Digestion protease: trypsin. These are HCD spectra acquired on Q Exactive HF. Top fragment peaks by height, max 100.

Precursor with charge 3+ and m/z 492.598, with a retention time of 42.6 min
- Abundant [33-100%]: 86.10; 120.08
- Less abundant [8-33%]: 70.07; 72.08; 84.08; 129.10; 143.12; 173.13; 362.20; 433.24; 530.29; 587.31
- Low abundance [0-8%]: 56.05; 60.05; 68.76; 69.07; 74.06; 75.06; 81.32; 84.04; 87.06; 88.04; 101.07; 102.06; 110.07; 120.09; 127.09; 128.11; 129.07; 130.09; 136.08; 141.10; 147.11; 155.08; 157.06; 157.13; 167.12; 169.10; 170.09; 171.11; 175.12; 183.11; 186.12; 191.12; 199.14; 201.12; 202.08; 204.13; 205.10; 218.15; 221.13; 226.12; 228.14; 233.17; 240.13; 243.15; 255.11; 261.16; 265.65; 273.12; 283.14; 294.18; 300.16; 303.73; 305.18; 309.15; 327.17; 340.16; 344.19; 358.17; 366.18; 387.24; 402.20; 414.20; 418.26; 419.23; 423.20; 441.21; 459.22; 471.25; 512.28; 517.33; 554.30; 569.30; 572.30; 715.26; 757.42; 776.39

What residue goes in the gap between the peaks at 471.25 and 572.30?
Difference 101.05, in line with threonine (T) (residue mass 101.05).

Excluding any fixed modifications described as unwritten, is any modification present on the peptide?
No modification to report.

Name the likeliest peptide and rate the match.
#1 KNDLTFGIGPAGTGK	99%

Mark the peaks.
147.11: y1, 74.06: y1 2+, 204.13: y2, 305.18: y3, 362.20: y4, 433.24: y5, 530.29: y6, 265.65: y6 2+, 587.31: y7, 757.42: y9, 243.15: b2, 358.17: b3, 471.25: b4, 572.30: b5, 776.39: b7, 129.10: y1-H2O, 130.09: y1-NH3, 186.12: y2-H2O, 344.19: y4-H2O, 512.28: y6-H2O, 569.30: y7-H2O, 226.12: b2-NH3, 340.16: b3-H2O, 554.30: b5-H2O, 101.07: int(AG-CO), 127.09: int(GP-CO), 129.07: int(AG), 141.10: int(PA-CO), 143.12: int(GI-CO), 155.08: int(GP), 169.10: int(PA), 171.11: int(GI), 205.10: int(FG), 228.14: int(GIG), 283.14: int(GPAG), 327.17: int(PAGT), 70.07: imm. P, 84.08: imm. K-NH3, 86.10: imm. L/I, 87.06: imm. N, 88.04: imm. D, 120.08: imm. F

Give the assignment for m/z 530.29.
Assignment for m/z 530.29: y6, i.e. the last 6 residues (PAGTGK), charge 1+.

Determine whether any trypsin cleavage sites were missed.
1, on the C-terminal side of K1.